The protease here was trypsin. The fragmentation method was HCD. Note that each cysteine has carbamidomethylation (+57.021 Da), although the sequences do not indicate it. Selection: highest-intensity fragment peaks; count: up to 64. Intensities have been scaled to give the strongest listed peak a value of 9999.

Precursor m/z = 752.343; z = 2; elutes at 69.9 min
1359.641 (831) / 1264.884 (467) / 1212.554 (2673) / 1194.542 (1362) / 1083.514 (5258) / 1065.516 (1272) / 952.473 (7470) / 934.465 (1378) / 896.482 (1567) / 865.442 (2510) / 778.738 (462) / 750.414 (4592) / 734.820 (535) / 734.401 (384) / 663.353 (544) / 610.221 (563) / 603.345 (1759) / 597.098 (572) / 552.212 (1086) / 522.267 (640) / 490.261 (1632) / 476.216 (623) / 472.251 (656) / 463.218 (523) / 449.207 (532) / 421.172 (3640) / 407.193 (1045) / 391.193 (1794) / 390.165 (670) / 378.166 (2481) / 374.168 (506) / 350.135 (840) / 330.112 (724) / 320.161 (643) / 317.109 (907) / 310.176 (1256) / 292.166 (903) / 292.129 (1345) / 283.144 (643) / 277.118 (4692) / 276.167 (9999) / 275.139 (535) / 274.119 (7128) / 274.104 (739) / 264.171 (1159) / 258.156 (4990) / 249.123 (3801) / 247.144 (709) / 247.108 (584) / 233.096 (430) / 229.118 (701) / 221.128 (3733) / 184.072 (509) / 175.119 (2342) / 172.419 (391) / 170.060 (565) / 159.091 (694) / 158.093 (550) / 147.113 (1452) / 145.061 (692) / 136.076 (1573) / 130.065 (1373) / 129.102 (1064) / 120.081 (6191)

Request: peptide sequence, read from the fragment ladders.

The neutral mass is 1502.671 Da for the 2+ precursor at m/z 752.343.

We read the y series from the C-terminus, starting from water plus a proton (19.018):
y1 175.119: +156.101 = R
y2 276.167: +101.048 = T
y3 391.193: +115.026 = D
y4 490.261: +99.068 = V
y5 603.345: +113.084 = L/I
y6 750.414: +147.069 = F
y7 865.442: +115.028 = D
y8 952.473: +87.031 = S
y9 1083.514: +131.041 = M
y10 1212.554: +129.040 = E
Last y ion to whole peptide (MH+): 291.12 = possibly Q + Y

Take a proton (1.007) as the start and read the b series from the N-terminus:
b? 145.061: +144.054 = possibly G + S
b? 292.129: +147.068 = F
b? 421.172: +129.043 = E
b? 552.212: +131.040 = M

Reading, N- to C-terminus: [144.054 Da]FEMSDFLVDTR (unresolved stretches are given as masses). Any L could be I.

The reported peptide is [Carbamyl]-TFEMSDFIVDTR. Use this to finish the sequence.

The gap of 144.054 is [Carbamyl]-T, calculated 144.053.
Total: 1502.671 Da calculated, 1502.671 Da from the precursor.

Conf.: 99%
Assignments: 120.081 immonium F, 145.061 b1, 158.093 y1-17, 175.119 y1, 249.123 int. FE-28, 258.156 y2-18, 274.119 b2-18, 276.167 y2, 277.118 int. FE, 292.129 b2, 350.135 int. SDF, 374.168 y3-17, 391.193 y3, 421.172 b3, 463.218 int. SDFI, 472.251 y4-18, 490.261 y4, 552.212 b4, 603.345 y5, 750.414 y6, 865.442 y7, 934.465 y8-18, 952.473 y8, 1083.514 y9, 1194.542 y10-18, 1212.554 y10